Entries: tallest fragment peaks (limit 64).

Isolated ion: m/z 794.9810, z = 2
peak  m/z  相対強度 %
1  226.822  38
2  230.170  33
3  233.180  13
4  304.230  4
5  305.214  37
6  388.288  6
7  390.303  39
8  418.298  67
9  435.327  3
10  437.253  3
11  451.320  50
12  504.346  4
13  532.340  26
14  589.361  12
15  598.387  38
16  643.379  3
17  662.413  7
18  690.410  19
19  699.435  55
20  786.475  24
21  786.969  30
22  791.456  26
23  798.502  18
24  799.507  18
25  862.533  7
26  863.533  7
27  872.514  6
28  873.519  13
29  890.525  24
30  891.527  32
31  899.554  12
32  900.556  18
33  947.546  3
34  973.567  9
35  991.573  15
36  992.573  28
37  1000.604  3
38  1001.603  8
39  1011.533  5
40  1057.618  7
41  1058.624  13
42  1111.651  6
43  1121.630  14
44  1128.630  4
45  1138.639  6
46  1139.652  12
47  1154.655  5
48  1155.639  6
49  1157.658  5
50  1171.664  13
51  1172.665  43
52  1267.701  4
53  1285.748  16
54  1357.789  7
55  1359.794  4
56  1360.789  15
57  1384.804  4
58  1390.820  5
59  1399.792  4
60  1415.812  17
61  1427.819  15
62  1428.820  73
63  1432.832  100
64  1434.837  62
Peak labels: 451.320 (y(1)); 598.387 (y(2)); 699.435 (y(3)); 798.502 (y(4)); 899.554 (y(5)); 1000.604 (y(6)); 1057.618 (y(7)); 1171.664 (y(8)); 418.298 (b(1)); 532.340 (b(2)); 589.361 (b(3)); 690.410 (b(4)); 791.456 (b(5)); 890.525 (b(6)); 991.573 (b(7)); 1138.639 (b(8)); 872.514 (b(6)-H2O); 973.567 (b(7)-H2O); 390.303 (a(1)); 504.346 (a(2)); 662.413 (a(4)); 862.533 (a(6)); 305.214 (tag ion); 799.507 (y(4) M+1); 863.533 (a(6) M+1)
Sequence: [+304.2071]-INGTTVTFK[+304.2071] (0.99)
Mods: a TMTpro tag on the N-terminus and a TMTpro tag on K9 | Chemical formula: C60[13C]14H123N13[15N]4O20 | Calculated mass: 1587.9481 Da | Precursor error: -0.4 ppm | Matched intensity: 43% | Bond coverage: 8 of 8 | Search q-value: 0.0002 | Protein: Large ribosomal subunit protein bL9 (rplI, Q6MRP1) | Protein's organism: Bdellovibrio bacteriovorus | Precursor neutral mass: 1587.947 Da | Stretches of unproven order: none

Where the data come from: Material from Bdellovibrio bacteriovorus HD100 was analysed. Experimental condition: strain: HD100 and K-12 MG1655; material: cell pellet; genotype: wild type; medium: Ca/HEPES buffer. The enzyme used for digestion was trypsin. Acquisition instrument: Orbitrap Fusion Lumos.